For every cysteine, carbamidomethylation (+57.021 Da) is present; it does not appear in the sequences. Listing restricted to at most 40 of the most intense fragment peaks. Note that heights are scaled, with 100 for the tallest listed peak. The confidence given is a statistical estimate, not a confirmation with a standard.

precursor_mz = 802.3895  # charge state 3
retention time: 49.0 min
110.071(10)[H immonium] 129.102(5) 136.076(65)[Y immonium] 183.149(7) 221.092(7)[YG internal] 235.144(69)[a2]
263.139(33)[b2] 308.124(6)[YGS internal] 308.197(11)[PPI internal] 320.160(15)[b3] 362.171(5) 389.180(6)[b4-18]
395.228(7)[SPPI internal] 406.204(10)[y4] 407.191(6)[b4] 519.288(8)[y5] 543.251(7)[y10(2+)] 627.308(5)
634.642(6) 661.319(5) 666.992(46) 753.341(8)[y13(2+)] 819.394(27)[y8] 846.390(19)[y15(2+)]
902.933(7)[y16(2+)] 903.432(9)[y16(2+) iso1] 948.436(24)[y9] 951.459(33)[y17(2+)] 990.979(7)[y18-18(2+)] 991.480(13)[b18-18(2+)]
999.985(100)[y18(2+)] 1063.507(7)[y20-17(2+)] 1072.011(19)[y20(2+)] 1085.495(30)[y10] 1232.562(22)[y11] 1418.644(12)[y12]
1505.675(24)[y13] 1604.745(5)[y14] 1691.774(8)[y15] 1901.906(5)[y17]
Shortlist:
1. VYGSPPISVSWFHEGNEISSGR	0.99
PTMs: none | Formula: C108H157N29O34 | Calculated monoisotopic mass: 2404.1448 Da | Precursor error: +0.8 ppm | Matched intensity: 89% | Backbone bonds with an ion: 15 of 21 | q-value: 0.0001 | From protein: Titin (TTN, Q8WZ42) | Position in protein: 8632-8653

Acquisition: Source species: Homo sapiens. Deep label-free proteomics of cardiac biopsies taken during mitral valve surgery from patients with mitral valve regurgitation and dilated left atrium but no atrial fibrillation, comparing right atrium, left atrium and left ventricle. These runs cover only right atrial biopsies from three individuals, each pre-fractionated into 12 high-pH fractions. Experimental condition: material: right atrium biopsy; clinical group: mitral valve regurgitation; fraction: 5. Enzymatic digestion was performed using trypsin. The fragmentation method was HCD, and the measurements were made on Q Exactive.